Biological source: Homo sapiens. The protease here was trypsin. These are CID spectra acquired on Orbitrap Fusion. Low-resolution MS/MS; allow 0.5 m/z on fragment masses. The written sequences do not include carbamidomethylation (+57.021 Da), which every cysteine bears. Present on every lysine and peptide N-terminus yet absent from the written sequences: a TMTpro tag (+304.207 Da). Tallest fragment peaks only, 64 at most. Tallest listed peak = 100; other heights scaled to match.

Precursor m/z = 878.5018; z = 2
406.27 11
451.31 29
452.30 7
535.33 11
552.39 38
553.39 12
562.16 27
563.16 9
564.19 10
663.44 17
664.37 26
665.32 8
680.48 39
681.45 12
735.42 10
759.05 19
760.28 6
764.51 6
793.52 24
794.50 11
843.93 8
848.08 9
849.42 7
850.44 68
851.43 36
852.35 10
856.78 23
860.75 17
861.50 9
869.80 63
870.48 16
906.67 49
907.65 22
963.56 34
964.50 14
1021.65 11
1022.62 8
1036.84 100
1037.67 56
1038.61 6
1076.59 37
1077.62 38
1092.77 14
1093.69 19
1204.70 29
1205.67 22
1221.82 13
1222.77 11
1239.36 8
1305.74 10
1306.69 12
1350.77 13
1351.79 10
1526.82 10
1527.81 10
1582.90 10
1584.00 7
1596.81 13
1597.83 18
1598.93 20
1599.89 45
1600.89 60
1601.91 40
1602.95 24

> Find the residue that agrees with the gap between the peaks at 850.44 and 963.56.
The gap amounts to 113.12; the matching residue is leucine or isoleucine (L/I) at residue mass 113.08.

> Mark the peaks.
406.27 (b1), 451.31 (y1), 452.30 (y1 13C), 535.33 (b2), 552.39 (y2), 553.39 (y2 13C), 663.44 (y3-NH3), 664.37 (b3), 665.32 (b3 13C), 680.48 (y3), 681.45 (y3 13C), 735.42 (b4), 793.52 (y4), 794.50 (y4 13C), 850.44 (b5), 851.43 (b5 13C), 869.80 (prec-H2O++), 906.67 (y5), 907.65 (y5 13C), 963.56 (b6), 964.50 (b6 13C), 1021.65 (y6), 1022.62 (y6 13C), 1076.59 (b7), 1092.77 (y7), 1204.70 (b8), 1205.67 (b8 13C), 1221.82 (y8), 1222.77 (y8 13C), 1305.74 (b9), 1350.77 (y9), 1351.79 (y9 13C)

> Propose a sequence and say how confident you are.
TEEADLLQTK (prob. 0.99)

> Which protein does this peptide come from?
Structural maintenance of chromosomes protein 2 (SMC2, O95347), residues 723 to 732.

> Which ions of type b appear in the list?
b1, b2, b3, b4, b5, b6, b7, b8 and b9.